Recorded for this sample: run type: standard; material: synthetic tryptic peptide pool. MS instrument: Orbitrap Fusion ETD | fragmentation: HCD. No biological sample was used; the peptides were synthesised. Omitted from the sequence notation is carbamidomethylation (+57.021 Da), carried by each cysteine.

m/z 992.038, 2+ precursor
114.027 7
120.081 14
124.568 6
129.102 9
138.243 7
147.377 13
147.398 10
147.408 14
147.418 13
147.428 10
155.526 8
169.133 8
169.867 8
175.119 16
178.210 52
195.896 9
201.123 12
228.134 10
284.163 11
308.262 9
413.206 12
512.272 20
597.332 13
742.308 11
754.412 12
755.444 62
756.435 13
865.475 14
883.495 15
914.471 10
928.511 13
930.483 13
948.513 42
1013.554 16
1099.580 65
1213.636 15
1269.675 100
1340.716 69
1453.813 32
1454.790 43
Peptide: VTESILAGLSEQPELQLR (0.99)
Elemental formula: C86H147N23O30; Calculated mass: 1982.0684 Da; Explained intensity: 50%; Bond coverage: 8 of 17; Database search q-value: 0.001; Termini: one end was not made by the enzyme
Fragment matches:
- 175.119: y1
- 755.444: y6
- 883.495: y7
- 1099.580: y9
- 1269.675: y11
- 1340.716: y12
- 1453.813: y13
- 201.123: b2
- 865.475: y7-H2O
- 512.272: b5-H2O
- 756.435: y6 M+1